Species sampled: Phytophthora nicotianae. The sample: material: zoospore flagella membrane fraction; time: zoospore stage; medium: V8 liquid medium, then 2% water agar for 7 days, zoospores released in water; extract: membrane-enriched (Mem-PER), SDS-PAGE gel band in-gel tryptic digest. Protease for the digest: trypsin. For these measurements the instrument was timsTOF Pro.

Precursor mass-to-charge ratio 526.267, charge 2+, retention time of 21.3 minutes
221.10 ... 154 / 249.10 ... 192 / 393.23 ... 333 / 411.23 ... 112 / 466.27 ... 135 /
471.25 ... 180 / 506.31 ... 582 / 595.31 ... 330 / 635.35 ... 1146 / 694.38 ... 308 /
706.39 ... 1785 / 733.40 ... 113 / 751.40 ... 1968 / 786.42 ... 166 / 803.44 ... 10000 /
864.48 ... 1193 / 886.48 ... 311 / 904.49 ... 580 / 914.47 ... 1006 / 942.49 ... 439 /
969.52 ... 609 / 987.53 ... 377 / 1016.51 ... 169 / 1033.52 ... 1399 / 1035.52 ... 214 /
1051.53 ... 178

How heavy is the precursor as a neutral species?
Mass (neutral) 1050.519 Da, computed as (m/z − 1.00728) × 2.

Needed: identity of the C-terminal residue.
Arginine (R).

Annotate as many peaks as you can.
393.23: y3+; 506.31: y4+; 635.35: y5+; 706.39: y6+; 803.44: y7+; 904.49: y8+; 786.42: y7-NH3+; 886.48: y8-H2O+; 595.31: b6-CH4SO+; 1051.53: p+

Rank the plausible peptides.
M(+15.99)TPAEIFAR
Reliability: near certain, 99%

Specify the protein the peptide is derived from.
mitochondrial processing peptidase (L915_07832, W2GXQ1), residues 410 to 418 (not unique: other genes encoding it, 1).